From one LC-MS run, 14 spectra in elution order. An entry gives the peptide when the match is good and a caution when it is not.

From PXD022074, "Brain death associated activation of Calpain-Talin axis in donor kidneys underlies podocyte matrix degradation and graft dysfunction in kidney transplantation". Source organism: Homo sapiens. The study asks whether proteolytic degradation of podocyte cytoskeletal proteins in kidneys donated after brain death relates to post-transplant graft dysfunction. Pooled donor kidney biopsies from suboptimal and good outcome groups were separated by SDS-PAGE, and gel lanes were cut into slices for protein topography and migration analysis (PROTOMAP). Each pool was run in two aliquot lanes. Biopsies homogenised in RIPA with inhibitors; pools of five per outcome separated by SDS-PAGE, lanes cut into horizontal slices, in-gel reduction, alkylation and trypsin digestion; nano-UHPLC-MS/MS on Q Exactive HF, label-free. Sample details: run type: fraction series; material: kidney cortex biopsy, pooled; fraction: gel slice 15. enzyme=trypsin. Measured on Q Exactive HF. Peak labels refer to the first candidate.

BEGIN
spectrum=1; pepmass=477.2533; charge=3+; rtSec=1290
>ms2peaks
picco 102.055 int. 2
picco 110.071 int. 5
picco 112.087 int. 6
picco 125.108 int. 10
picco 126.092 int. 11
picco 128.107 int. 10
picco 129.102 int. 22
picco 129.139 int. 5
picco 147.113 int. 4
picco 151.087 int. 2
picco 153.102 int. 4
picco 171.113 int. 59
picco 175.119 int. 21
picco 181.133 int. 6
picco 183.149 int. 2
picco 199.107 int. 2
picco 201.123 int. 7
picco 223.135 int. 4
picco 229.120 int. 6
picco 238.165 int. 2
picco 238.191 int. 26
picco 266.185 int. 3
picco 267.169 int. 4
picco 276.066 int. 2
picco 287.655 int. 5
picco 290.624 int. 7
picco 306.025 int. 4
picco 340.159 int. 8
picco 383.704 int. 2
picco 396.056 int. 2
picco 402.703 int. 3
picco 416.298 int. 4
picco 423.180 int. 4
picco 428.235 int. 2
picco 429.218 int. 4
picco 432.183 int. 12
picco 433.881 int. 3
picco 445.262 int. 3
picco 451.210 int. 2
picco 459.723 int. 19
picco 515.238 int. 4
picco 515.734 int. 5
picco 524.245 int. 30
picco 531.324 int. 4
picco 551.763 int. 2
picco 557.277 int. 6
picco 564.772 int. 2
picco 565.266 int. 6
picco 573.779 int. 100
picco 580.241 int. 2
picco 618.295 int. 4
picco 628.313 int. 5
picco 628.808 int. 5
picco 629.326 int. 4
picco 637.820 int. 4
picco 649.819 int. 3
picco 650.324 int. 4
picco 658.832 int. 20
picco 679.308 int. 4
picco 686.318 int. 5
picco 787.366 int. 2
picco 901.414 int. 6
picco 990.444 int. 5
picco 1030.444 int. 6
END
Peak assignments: y1+ +R = 175.119, y3+ +NR = 445.262, y3++ = 223.135, y4++ +E = 287.655, y6++ +TE = 402.703, y7++ +N = 459.723, y8++ +E = 524.245, y9++ +V = 573.779, y10++ +K = 637.820, b10++ = 628.313, y3-NH3+ = 428.235, y4-NH3+ = 557.277, y5-NH3+ = 686.318, y6-NH3+ = 787.366, y7-NH3+ = 901.414, y7-NH3++ = 451.210, y8-NH3+ = 1030.444, y8-H2O++ = 515.238, y8-NH3++ = 515.734, y9-H2O++ = 564.772, y9-NH3++ = 565.266, b2-H2O+ = 266.185, b2-NH3+ = 267.169, a1+ = 128.107, internal VE-CO = 201.123, internal VE = 229.120, imm(E) = 102.055, imm(R-NH3) = 112.087
Proposed sequence: (+42.01)-IKVENTEENRR - favoured; IK(+42.01)VENTEENRR - outside chance
Too few site-determining ions to place the modification firmly.
Species: Homo sapiens

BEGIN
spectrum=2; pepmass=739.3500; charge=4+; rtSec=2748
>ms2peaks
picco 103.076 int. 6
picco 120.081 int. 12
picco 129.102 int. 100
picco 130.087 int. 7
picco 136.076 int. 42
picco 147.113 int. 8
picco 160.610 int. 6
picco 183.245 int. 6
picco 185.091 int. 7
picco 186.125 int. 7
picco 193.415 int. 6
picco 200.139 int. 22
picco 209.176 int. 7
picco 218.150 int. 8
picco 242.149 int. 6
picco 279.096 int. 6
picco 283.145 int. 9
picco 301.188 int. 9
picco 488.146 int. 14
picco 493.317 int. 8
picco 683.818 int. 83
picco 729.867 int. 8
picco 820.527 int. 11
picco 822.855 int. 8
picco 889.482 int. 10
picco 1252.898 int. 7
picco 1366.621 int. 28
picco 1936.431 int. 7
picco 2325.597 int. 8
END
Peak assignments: y1+ +K = 147.113, y2+ +A = 218.150, y4+ +FK = 493.317, y12+ = 1366.621, y12++ = 683.818, y14++ +YD = 822.855, b2+ +AK = 200.139, y1-H2O+ = 129.102, y1-NH3+ = 130.087, internal LQ = 242.149, internal YD = 279.096, internal DPDC(+57.02) = 488.146, imm(F) = 120.081, imm(Y) = 136.076
Proposed sequence: AKPEGALQNNDGLYDPDC(+57.02)DESGLFKAK isolated at M+2 - uncertain

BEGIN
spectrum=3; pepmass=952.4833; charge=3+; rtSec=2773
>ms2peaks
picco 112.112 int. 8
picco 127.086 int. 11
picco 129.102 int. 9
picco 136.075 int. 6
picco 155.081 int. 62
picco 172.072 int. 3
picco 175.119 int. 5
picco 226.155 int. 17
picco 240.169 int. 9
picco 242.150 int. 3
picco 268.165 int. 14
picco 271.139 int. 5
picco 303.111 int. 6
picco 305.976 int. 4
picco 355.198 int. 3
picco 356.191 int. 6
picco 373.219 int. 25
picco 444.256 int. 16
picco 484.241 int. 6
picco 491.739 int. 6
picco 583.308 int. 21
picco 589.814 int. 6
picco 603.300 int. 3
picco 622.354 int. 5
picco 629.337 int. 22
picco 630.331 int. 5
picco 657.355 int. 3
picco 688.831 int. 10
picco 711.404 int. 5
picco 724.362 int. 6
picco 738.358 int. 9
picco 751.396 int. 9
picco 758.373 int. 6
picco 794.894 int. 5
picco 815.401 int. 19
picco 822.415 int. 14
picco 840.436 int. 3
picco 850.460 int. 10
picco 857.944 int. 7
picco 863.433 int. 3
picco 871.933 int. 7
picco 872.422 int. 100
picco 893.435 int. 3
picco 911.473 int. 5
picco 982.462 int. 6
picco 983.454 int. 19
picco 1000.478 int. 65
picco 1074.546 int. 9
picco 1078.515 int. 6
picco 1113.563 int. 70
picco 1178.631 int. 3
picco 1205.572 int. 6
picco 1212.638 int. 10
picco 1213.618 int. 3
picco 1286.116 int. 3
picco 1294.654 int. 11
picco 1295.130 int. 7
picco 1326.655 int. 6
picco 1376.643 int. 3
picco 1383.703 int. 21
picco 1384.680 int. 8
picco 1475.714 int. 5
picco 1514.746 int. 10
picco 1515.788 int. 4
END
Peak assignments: y1+ +R = 175.119, y3+ +PT = 373.219, y4+ +A = 444.256, y6+ +GQ = 629.337, y7+ +E = 758.373, y8+ +G = 815.401, y9+ +G = 872.422, y10+ +Q = 1000.478, y11+ +L = 1113.563, y12+ +V = 1212.638, y13+ +N = 1326.655, y14+ +G = 1383.703, y15+ +M = 1514.746, y24++ = 1294.654, b2+ +(+26.02)-AG = 155.081, b3+ +I = 268.165, b6+ +PKE = 622.354, b7+ +E = 751.396, b8+ +V = 850.460, b11+ +KEA = 1178.631, b11++ = 589.814, b15++ = 822.415, b16++ +V = 871.933, y3-NH3+ = 356.191, y10-H2O+ = 982.462, y10-NH3+ = 983.454, y10-H2O++ = 491.739, y24-NH3++ = 1286.116, b16-NH3++ = 863.433, a2+ = 127.086, a3+ = 240.169, internal GN = 172.072, internal PK = 226.155, internal LQ = 242.150, internal GNV = 271.139, internal MGN = 303.111, internal PKE = 355.198, internal PKEE = 484.241, internal PKEEV = 583.308, internal PKEEVK = 711.404, imm(Y) = 136.075
Proposed sequence: (+26.02)-AGIPKEEVKEAYMGNVLQGGEGQAPTR - probable
Bonds covered: 19 of 26 | Species: Homo sapiens

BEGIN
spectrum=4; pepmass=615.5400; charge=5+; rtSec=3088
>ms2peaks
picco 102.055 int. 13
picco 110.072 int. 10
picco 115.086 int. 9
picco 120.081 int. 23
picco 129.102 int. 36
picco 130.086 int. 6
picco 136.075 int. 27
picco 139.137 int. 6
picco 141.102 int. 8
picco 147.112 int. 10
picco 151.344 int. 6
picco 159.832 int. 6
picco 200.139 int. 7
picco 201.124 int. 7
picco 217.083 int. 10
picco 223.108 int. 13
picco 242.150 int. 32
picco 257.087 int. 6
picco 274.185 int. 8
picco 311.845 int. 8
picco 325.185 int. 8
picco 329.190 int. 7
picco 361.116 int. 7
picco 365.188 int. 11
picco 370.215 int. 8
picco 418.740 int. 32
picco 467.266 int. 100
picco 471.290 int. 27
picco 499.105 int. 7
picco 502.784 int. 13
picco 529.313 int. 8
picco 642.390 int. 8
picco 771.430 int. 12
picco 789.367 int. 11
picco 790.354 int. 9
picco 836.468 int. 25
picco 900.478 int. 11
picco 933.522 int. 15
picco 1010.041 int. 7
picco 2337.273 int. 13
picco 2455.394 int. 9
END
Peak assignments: y2+ +VR = 274.185, y6++ = 370.215, y7+ +P = 836.468, y7++ = 418.740, y8+ +P = 933.522, y8++ = 467.266, y8+++ = 311.845, y9++ +A = 502.784, b3+ +AAV = 242.150, b11++ = 642.390, a2+ = 115.086, internal KA = 200.139, internal SI = 201.124, imm(E) = 102.055, imm(H) = 110.072, imm(F) = 120.081
Proposed sequence: AAVLWELKKPFSIEEVEVAPPKAHEVR isolated at M+1 - probable
Formula: C143H226N36O39 | Bonds covered: 7 of 26

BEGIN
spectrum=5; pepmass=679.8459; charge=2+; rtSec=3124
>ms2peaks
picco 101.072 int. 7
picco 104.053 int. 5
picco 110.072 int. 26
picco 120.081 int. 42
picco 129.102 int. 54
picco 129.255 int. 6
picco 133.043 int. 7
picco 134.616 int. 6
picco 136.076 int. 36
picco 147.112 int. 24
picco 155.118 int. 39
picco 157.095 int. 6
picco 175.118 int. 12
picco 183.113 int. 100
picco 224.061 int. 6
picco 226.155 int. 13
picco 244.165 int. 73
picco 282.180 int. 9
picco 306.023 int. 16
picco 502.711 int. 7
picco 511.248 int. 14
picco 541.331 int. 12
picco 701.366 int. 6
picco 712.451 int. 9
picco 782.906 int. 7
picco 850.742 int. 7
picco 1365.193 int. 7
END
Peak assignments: y1+ +K = 147.112, y2+ +P = 244.165, y5+ +PTV = 541.331, y6+ +C(+57.02) = 701.366, b2+ +(+26.02)-VG = 183.113, b3+ +V = 282.180, b5+ +ND = 511.248, y1-H2O+ = 129.102, y2-H2O+ = 226.155, a2+ = 155.118, imm(F) = 120.081, imm(C(cam)) = 133.043
Proposed sequence: (+26.02)-VGVNDFC(+57.02)PTVPK - probable
Bonds covered: 7 of 11 | Species: Homo sapiens

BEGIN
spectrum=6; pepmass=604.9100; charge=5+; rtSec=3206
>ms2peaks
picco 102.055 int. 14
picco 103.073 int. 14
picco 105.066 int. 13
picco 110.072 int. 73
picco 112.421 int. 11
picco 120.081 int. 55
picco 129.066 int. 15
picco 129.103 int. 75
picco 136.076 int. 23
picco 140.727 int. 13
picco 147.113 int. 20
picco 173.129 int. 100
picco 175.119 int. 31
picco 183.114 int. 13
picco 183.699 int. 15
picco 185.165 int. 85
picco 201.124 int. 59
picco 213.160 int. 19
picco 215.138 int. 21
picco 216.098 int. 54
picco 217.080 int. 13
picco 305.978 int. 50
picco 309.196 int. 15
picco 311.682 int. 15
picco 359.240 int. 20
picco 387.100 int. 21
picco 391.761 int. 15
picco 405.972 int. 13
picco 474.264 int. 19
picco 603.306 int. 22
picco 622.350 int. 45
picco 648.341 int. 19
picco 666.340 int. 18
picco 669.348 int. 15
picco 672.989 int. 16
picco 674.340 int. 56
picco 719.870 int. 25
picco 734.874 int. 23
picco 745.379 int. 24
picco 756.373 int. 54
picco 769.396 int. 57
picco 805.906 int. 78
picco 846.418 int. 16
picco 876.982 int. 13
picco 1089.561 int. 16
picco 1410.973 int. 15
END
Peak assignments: y1+ +R = 175.119, y3+ +AI = 359.240, y4+ +D = 474.264, y5+ +E = 603.306, y6+ +A = 674.340, y7+ +A = 745.379, y8+ +T = 846.418, y10+ +DK = 1089.561, y12++ +IE = 666.340, y13++ +H = 734.874, b2+ +VL = 213.160, a2+ = 185.165, imm(E) = 102.055, imm(H) = 110.072, imm(F) = 120.081, imm(Y) = 136.076
Proposed sequence: VLEC(+57.02)DIIKNYGFVHIEDKTAAEDAIR isolated at M+1 - favoured; VLEC(+57.02)DIIKN(+0.98)YGFVHIEDKTAAEDAIR - outside chance
Deamidation and a 13C precursor both add about 1 Da.

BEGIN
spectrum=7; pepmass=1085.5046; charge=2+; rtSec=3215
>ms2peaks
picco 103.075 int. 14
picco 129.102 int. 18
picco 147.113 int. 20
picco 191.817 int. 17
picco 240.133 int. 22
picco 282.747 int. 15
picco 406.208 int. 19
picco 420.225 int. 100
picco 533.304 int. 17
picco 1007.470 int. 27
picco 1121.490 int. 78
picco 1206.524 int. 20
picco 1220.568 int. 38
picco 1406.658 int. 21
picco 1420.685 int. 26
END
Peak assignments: y1+ +K = 147.113, y3+ +C(+71.04)V = 420.225, y4+ +I = 533.304, y8+ = 1007.470, y9+ +N = 1121.490, y12+ +SIV = 1420.685, b12+ = 1220.568, y1-H2O+ = 129.102
Proposed sequence: LC(+57.02)GSGFQSIVNGC(+57.02)QEIC(+71.04)VK - uncertain

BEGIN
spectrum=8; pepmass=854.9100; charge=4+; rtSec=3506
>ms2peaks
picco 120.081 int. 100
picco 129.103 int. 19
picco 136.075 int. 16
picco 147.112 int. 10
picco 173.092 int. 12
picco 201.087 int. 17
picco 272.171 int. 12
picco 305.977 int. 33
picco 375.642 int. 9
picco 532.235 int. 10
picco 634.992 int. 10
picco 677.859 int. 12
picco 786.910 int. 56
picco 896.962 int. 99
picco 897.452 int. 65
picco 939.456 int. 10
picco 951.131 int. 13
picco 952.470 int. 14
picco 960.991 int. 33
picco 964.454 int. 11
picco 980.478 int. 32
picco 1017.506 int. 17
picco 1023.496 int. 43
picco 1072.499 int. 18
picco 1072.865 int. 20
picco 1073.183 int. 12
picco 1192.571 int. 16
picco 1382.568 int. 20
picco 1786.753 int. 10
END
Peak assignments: y2+ +PR = 272.171, y11++ = 677.859, y13++ +AF = 786.910, y15++ +GY = 896.962, y16++ +Q = 960.991, y25+++ = 980.478, y26+++ +E = 1023.496, b2+ +EA = 201.087, b12+ = 1382.568, y16-NH3++ = 952.470, a2+ = 173.092, imm(F) = 120.081, imm(Y) = 136.075
Proposed sequence: EAFEAASREDFELQGYAFEAAEEQLRRPR isolated at M+1 - probable
Formula: C149H223N43O50 | Bonds covered: 9 of 28 | Species: Homo sapiens

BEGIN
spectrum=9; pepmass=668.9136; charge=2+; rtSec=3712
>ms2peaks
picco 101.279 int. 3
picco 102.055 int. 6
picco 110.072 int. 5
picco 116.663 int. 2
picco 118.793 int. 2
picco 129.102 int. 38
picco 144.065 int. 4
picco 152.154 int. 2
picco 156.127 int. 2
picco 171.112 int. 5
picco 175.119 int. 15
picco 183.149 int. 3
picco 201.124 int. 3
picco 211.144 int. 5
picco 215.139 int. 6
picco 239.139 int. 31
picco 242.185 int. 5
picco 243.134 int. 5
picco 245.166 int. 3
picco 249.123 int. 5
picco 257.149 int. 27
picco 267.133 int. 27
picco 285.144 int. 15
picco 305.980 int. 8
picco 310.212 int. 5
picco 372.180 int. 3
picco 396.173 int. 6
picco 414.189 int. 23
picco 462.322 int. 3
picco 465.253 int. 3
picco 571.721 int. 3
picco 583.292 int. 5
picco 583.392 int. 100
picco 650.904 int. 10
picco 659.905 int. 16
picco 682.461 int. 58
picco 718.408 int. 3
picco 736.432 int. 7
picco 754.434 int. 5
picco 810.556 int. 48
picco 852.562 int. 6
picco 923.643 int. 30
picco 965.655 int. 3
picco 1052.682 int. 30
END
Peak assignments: y1+ +R = 175.119, y5+ = 583.392, y6+ +V = 682.461, y7+ +K = 810.556, y8+ +L = 923.643, y8++ = 462.322, y9+ +E = 1052.682, b2+ +(+42.01)-EL = 285.144, b3+ +E = 414.189, b6+ +LKV = 754.434, b2-H2O+ = 267.133, b3-H2O+ = 396.173, a1+ = 144.065, a2+ = 257.149, p-H2O++ = 659.905, internal PL-CO = 183.149, internal PL = 211.144, internal LE-CO = 215.139, internal LK = 242.185, internal LE = 243.134, internal VPL = 310.212, imm(E) = 102.055
Proposed sequence: (+42.01)-ELELKVPLVVR - uncertain

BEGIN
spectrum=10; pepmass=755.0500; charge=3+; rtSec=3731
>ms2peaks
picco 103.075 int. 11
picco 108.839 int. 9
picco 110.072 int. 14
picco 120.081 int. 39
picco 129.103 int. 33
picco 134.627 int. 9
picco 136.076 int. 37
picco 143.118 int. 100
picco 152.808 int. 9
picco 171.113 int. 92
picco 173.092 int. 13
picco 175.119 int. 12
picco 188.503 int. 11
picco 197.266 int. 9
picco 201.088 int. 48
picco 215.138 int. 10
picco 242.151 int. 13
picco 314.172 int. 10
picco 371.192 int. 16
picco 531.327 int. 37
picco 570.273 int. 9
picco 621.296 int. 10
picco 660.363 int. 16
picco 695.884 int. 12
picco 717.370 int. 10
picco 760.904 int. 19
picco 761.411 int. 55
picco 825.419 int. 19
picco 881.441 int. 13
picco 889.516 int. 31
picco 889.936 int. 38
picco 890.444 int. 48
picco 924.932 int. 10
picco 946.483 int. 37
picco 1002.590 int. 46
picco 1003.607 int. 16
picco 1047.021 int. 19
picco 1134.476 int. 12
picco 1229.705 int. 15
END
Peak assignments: y1+ +R = 175.119, y5+ = 531.327, y6+ +E = 660.363, y7+ +T = 761.411, y8+ +K = 889.516, y9+ +L = 1002.590, y11+ +NI = 1229.705, y13++ +MC(+57.02) = 760.904, y14++ +E = 825.419, y15++ +E = 889.936, y16++ +I = 946.483, b2+ +AV = 171.113, b3+ +A = 242.151, b4+ +E = 371.192, y15-NH3++ = 881.441, a2+ = 143.118, internal AE-CO = 173.092, internal AE = 201.088, internal AEI = 314.172, y15++ 13C = 890.444
Proposed sequence: AVAEIEEMC(+57.02)NILKTEGVTVR isolated at M+1 - probable
Formula: C95H164N26O33S2 | Bonds covered: 13 of 19 | Species: Homo sapiens

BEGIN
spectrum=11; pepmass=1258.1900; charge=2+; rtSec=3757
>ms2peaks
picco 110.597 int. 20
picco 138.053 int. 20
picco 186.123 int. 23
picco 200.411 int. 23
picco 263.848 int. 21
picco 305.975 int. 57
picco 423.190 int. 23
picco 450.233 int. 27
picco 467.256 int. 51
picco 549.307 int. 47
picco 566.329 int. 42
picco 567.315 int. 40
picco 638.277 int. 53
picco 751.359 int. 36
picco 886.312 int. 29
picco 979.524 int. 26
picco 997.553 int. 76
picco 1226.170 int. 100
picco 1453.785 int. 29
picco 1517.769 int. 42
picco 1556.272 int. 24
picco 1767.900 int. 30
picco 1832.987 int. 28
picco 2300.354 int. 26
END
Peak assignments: y3+ +M(+15.99)EK = 423.190, y5+ +SQ = 638.277, y6+ +L = 751.359, y13+ = 1517.769, b10+ = 997.553, y13-CH4SO+ = 1453.785, b5-H2O+ = 467.256, b6-H2O+ = 566.329, b6-NH3+ = 567.315, internal GK = 186.123
Proposed sequence: VGNLTVVGKEPESILQVLSQM(+15.99)EK isolated at M+1 - uncertain

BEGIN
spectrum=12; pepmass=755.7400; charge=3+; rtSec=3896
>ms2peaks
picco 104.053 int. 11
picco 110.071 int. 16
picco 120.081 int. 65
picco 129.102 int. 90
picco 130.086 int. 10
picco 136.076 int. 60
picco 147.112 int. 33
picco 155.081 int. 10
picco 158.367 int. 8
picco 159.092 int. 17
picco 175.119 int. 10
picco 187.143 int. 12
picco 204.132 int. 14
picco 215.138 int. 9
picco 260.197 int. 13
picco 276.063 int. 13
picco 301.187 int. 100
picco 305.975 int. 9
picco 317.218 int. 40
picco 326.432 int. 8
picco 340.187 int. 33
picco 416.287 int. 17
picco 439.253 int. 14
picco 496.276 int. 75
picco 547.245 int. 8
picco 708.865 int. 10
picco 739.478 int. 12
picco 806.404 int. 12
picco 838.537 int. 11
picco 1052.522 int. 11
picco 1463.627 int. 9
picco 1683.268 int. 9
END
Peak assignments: y1+ +K = 147.112, y2+ +G = 204.132, y3+ +P = 301.187, y7+ = 806.404, y9+ +FV = 1052.522, b7+ = 739.478, b8+ +V = 838.537, y1-H2O+ = 129.102, y1-NH3+ = 130.086, internal PG = 155.081, internal C(+57.02)D = 276.063, imm(F) = 120.081, imm(Y) = 136.076
Proposed sequence: IIKELAAVC(+57.02)DVFVENYVPGK isolated at M+1 - probable
Formula: C104H166N24O30S | Bonds covered: 7 of 19 | Species: Homo sapiens

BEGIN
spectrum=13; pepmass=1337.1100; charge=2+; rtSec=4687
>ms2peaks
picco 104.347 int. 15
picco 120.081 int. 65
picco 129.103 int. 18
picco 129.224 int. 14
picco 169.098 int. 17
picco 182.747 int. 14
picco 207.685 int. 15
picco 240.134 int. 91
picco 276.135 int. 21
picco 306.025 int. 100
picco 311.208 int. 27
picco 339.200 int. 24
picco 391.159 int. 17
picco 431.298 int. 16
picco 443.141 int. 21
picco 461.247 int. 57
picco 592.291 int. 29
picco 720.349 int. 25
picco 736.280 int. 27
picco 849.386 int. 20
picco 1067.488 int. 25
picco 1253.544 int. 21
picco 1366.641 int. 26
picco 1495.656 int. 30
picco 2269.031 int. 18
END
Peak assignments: y3+ +WQK = 461.247, y4+ +M = 592.291, y5+ +Q = 720.349, y6+ +E = 849.386, y8+ +AF = 1067.488, y10+ +AD = 1253.544, y11+ +L = 1366.641, b2+ +FQ = 276.135, b3+ +D = 391.159, b6+ +SEE = 736.280, y1-H2O+ = 129.103, imm(F) = 120.081
Proposed sequence: FQDSEEITNIELADAFEQMWQK isolated at M+1 - favoured; FQDSEEITN(+0.98)IELADAFEQMWQK - outside chance
Deamidation and a 13C precursor both add about 1 Da.
Species: Homo sapiens

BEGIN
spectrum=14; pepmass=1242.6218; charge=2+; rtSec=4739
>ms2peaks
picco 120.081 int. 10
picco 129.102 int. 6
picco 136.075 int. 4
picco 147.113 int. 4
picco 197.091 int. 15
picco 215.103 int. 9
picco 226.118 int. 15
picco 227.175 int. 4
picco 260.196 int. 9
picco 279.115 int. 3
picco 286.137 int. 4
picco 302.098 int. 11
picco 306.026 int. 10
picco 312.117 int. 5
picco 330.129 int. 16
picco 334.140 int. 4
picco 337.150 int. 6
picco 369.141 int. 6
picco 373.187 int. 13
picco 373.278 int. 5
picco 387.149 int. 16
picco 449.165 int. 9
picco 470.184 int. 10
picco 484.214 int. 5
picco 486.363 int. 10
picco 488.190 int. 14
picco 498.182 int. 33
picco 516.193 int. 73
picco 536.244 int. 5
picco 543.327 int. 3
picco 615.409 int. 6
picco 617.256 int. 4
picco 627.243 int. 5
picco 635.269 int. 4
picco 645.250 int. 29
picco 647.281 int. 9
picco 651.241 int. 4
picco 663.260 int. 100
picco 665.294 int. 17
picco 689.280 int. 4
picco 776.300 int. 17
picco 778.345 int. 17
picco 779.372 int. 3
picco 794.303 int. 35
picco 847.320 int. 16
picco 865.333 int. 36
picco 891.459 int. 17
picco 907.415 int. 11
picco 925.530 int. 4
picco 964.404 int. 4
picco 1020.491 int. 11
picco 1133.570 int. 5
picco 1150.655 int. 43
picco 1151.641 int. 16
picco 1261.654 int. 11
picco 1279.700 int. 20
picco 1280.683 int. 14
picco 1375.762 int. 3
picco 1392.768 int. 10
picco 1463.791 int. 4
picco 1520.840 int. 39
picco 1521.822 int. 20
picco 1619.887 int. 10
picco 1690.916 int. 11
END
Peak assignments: y1+ +K = 147.113, y2+ +I = 260.196, y3+ +L = 373.278, y4+ +L = 486.363, y5+ +E = 615.409, y7+ +FY = 925.530, y9+ +PQ = 1150.655, y10+ +E = 1279.700, y11+ +I = 1392.768, y12+ +A = 1463.791, y13+ +G = 1520.840, y14+ +V = 1619.887, y15+ +A = 1690.916, b2+ +(+42.01)-TA = 215.103, b3+ +D = 330.129, b4+ +G = 387.149, b5+ +E = 516.193, b6+ +F = 663.260, b7+ +M = 794.303, b8+ +A = 865.333, b9+ +V = 964.404, y1-H2O+ = 129.102, y11-NH3+ = 1375.762, b2-H2O+ = 197.091, b3-H2O+ = 312.117, b4-H2O+ = 369.141, b5-H2O+ = 498.182, b6-H2O+ = 645.250, b7-H2O+ = 776.300, b8-H2O+ = 847.320, a6+ = 635.269, internal PQ = 226.118, internal LL = 227.175, internal FM = 279.115, internal DGE = 302.098, internal GEF = 334.140, internal PQF = 373.187, internal DGEF = 449.165, internal PQFYE = 665.294, imm(F) = 120.081, imm(Y) = 136.075
Proposed sequence: (+42.01)-TADGEFMAVGAIEPQFYELLIK - probable
Formula: C115H174N24O35S | Bonds covered: 18 of 21 | Species: Homo sapiens